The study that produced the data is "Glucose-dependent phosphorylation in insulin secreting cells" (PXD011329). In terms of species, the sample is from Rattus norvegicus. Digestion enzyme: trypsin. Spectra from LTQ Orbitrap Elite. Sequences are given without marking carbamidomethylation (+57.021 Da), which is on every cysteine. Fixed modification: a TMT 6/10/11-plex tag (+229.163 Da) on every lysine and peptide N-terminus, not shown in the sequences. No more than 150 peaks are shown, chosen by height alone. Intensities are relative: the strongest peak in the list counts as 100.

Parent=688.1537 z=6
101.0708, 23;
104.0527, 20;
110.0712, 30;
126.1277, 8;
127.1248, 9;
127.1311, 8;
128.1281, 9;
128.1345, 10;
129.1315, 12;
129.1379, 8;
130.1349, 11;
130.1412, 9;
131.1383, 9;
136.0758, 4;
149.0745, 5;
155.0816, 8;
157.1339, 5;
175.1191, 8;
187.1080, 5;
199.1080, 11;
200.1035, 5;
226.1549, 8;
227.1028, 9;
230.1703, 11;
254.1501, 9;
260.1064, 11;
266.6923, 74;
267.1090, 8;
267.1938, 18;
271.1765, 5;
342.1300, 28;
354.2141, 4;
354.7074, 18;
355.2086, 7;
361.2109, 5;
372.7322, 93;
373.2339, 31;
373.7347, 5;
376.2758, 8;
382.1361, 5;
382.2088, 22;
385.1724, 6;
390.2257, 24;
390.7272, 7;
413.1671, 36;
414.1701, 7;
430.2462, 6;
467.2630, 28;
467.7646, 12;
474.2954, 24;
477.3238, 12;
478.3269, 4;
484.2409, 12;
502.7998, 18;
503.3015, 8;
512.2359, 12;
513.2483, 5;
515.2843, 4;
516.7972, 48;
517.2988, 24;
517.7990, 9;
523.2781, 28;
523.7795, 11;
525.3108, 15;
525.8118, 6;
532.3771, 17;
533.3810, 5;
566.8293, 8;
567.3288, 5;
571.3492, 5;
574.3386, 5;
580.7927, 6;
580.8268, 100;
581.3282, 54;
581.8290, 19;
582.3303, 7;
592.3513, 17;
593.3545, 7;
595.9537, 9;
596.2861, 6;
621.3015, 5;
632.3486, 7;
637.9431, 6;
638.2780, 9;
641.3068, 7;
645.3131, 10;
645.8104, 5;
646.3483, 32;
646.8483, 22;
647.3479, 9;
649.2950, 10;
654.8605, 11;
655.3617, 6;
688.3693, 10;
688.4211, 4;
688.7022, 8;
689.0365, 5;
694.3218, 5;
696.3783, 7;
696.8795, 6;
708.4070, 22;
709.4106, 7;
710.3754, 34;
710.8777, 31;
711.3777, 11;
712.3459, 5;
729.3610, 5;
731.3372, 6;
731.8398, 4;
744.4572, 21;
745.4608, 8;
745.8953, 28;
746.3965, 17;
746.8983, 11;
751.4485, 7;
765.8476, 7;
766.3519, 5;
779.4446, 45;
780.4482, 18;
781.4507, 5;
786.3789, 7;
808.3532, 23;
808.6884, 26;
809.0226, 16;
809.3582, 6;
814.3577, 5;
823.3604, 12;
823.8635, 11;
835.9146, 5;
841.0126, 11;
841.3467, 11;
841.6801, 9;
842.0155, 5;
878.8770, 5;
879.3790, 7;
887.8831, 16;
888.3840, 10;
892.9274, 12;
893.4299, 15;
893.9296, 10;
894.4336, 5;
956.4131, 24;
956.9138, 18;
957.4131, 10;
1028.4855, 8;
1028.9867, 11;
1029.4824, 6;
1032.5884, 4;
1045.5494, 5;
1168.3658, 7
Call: MLPHAPGVQMQAIPEDAVHEDS[Phospho]GDEDGEDPDKR
Conf.: very strong, 99%
Lower-ranked matches: none
Formula: C164[13C]8H270N45[15N]2O64PS2
Calculated monoisotopic mass: 4122.8706 Da
Error: +1.9 ppm
Matched intensity: 77%
Bond coverage: 20 of 32
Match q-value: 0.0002
Order not fixed by the main ion series: P6-G7, P14-S22, G23-D24, G27-E28, P30-D31
Assignments: 580.8268 [b_9 2+] | 372.7322 [y_4 2+] | 266.6923 [y_2 2+] | 581.3282 [b_9 2+ isotope] | 516.7972 [b_8 2+] | 779.4446 [b_5] | 413.1671 [PEDA internal] | 710.3754 [b_11 2+] | 646.3483 [b_10 2+] | 710.8777 [b_11 2+ isotope] | 373.2339 [y_4 2+ isotope] | 110.0712 [imm(H)] | 467.2630 [b_7 2+] | 523.2781 [y_7 2+] | 745.8953 [b_12 2+] | 342.1300 [PED internal] | 517.2988 [b_8 2+ isotope] | 474.2954 [b_2] | 390.2257 [b_5 2+] | 956.4131 [y_15-H3PO4 2+] | 101.0708 [imm(Q)] | 646.8483 [b_10 2+ isotope] | 382.2088 [PGVQ internal] | 708.4070 [b_4] | 744.4572 [y_4] | 104.0527 [imm(M)] | 581.8290 [b_9 2+ 2nd isotope] | 267.1938 [y_2 2+ isotope] | 956.9138 [y_15-H3PO4 2+ isotope] | 780.4482 [b_5 isotope] | 354.7074 [b_4 2+] | 746.3965 [b_12 2+ isotope] | 532.3771 [y_2] | 887.8831 [y_14-H3PO4 2+] | 129.1315 [reporter ion] | 512.2359 [PEDAV internal] | 823.3604 [y_13-H3PO4 2+] | 467.7646 [b_7 2+ isotope] | 260.1064 [QM internal] | 523.7795 [y_7 2+ isotope] | 230.1703 [intact tag] | 199.1080 [PE-CO internal] | 711.3777 [b_11 2+ 2nd isotope] | 841.3467 [y_20 3+ isotope] | 841.0126 [y_20 3+] | 746.8983 [b_12 2+ 2nd isotope] | 823.8635 [y_13-H3PO4 2+ isotope] | 130.1349 [reporter ion] | 649.2950 [PEDAVH internal] | 645.3131 [y_9 2+] | 128.1345 [reporter ion] | 888.3840 [y_14-H3PO4 2+ isotope] | 957.4131 [y_15-H3PO4 2+ 2nd isotope] | 131.1383 [reporter ion] | 254.1501 [PGV internal] | 128.1281 [reporter ion] | 517.7990 [b_8 2+ 2nd isotope] | 841.6801 [y_20 3+ 2nd isotope] | 127.1248 [reporter ion] | 130.1412 [reporter ion] | 227.1028 [PE internal] | 647.3479 [b_10 2+ 2nd isotope] | 129.1379 [reporter ion] | 126.1277 [reporter ion] | 155.0816 [PG internal] | 175.1191 [y_1] | 745.4608 [y_4 isotope] | 127.1311 [reporter ion] | 267.1090 [HE internal] | 751.4485 [a_5] | 414.1701 [PEDA internal isotope] | 709.4106 [b_4 isotope] | 765.8476 [y_12-H3PO4 2+] | 390.7272 [b_5 2+ isotope] | 582.3303 [b_9 2+ 3rd isotope] | 355.2086 [b_4 2+ isotope] | 641.3068 [PGVQMQ internal] | 580.7927 [y_8 2+] | 731.3372 [y_11 2+] | 430.2462 [y_5 2+] | 373.7347 [y_4 2+ 2nd isotope] | 842.0155 [y_20 3+ 3rd isotope] | 513.2483 [PGVQM internal] | 766.3519 [y_12-H3PO4 2+ isotope] | 533.3810 [y_2 isotope] | 571.3492 [b_3] | 645.8104 [y_9 2+ isotope] | 361.2109 [b_1] | 200.1035 [QA internal] | 1045.5494 [y_7] | 382.1361 [HED internal] | 781.4507 [b_5 2nd isotope] | 1032.5884 [b_8] | 731.8398 [y_11 2+ isotope]